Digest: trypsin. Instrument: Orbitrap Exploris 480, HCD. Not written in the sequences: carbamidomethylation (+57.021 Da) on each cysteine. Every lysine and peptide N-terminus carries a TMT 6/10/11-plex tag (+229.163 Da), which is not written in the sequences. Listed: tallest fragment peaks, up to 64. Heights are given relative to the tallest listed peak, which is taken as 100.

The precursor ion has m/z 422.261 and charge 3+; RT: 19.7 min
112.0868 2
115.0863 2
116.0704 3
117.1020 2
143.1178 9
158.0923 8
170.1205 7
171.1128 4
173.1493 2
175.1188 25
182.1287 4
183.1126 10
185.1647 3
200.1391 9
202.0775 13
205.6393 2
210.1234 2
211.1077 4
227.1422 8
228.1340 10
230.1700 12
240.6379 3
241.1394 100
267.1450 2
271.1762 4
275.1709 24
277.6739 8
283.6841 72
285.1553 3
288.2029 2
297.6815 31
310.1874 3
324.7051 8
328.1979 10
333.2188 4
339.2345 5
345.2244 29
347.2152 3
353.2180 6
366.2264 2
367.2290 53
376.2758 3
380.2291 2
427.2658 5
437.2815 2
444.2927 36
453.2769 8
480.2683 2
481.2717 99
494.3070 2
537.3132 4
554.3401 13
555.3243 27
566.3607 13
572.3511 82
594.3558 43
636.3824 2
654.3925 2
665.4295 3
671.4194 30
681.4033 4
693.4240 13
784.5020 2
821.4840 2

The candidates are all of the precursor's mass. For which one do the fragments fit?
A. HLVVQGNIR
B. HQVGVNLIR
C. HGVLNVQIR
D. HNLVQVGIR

D = HNLVQVGIR. Series b and y, matched ions: 3 for A, 6 for B, 3 for C and 15 for D.

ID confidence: 99%
Annotated peaks: immonium R-NH3 = 112.09, int GI-CO = 143.12, y1-NH3+ = 158.09, int GI = 171.11, y1+ = 175.12, int NL-CO = 200.14, int NL = 228.13, tag ion = 230.17, b2++ = 241.14, y2-NH3+ = 271.18, int QVG = 285.16, y2+ = 288.20, b3++ = 297.68, y3-NH3+ = 328.20, a1+ = 339.23, y3+ = 345.22, b4++ = 347.22, b1+ = 367.23, y4-NH3+ = 427.27, y4+ = 444.29, a2+ = 453.28, b2+ = 481.27, b8-NH3++ = 537.31, y5-NH3+ = 555.32, a3+ = 566.36, y5+ = 572.35, b3+ = 594.36, y6-NH3+ = 654.39, a4+ = 665.43, y6+ = 671.42, b4+ = 693.42, y7+ = 784.50, b5+ = 821.48